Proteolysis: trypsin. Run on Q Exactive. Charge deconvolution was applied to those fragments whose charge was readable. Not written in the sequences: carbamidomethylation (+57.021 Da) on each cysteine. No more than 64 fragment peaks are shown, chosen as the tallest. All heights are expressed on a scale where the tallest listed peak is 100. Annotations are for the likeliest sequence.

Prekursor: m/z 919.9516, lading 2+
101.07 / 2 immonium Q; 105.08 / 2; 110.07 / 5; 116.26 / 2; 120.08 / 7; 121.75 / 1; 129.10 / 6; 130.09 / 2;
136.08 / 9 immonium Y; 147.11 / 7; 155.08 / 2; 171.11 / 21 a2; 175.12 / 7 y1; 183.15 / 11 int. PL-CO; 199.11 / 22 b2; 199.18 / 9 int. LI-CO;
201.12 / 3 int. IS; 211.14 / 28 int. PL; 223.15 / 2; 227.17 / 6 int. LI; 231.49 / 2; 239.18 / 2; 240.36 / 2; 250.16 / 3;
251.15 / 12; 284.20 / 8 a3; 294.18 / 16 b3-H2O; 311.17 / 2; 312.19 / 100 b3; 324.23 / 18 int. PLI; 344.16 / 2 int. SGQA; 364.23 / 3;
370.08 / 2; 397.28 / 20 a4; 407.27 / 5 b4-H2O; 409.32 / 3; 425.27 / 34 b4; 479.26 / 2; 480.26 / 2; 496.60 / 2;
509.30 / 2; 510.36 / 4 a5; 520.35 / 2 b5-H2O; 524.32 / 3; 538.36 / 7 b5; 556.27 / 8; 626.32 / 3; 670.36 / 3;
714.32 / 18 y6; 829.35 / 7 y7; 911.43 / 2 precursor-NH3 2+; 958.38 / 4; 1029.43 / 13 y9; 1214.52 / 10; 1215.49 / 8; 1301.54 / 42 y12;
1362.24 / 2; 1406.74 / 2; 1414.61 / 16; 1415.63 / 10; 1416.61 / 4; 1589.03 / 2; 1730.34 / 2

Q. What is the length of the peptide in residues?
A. Residues: 17.

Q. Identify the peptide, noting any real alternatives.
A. TPLIISGQAEDSSAMYR (firm)